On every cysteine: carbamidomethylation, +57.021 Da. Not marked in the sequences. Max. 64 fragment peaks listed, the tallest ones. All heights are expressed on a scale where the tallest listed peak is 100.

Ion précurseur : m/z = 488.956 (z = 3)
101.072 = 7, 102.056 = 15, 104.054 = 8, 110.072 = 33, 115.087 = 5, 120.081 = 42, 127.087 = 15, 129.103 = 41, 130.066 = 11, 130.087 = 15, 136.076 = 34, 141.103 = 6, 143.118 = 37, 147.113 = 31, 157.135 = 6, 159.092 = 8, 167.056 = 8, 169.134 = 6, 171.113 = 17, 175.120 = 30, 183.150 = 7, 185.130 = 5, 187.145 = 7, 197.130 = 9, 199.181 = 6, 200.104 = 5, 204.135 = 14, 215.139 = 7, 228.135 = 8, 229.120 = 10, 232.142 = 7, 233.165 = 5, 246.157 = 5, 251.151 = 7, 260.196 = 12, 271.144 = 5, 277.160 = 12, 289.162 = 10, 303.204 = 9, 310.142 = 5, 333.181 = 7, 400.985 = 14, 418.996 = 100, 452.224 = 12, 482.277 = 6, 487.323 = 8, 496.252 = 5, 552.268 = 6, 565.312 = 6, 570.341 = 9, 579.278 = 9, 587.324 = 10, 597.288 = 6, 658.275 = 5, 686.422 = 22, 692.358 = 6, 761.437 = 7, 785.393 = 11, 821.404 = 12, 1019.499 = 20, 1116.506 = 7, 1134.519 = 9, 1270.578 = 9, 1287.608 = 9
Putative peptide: AVGAVNGPIAQAIVGK (good, 90%)
Elemental formula: C65H113N19O19 | Calculated mass: 1463.8460 Da | Backbone bonds with an ion: 7 of 15 | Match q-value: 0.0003 | Protein match: Enolase (eno, A0A157H380) | Position in protein: 67-82 | Protein's organism: Enterobacter cloacae | Measured neutral mass: 1463.846 Da
Labelled peaks: 147.113 is y1 +K; 204.135 is y2 +G; 303.204 is y3 +V; 487.323 is y5 +AI; 686.422 is y7 +AQ; 171.113 is b2 +AV; 228.135 is b3 +G; 129.103 is y1-H2O; 130.087 is y1-NH3; 761.437 is b9-H2O; 143.118 is a2; 101.072 is imm(Q)

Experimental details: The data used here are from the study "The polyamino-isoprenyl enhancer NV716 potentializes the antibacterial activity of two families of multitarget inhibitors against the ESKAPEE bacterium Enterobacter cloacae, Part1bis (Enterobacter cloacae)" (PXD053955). Species of origin: Enterobacter cloacae. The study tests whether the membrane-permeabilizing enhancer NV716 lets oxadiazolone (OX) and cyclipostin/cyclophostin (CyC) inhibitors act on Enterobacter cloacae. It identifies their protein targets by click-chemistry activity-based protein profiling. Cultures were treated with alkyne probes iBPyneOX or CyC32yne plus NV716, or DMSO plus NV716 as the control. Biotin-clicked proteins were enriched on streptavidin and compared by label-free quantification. Digestion protease: trypsin. Instrument for these spectra: Q Exactive Plus. These are deconvoluted peaks, so an ion of higher charge, the precursor included, can appear at its 1+ m/z.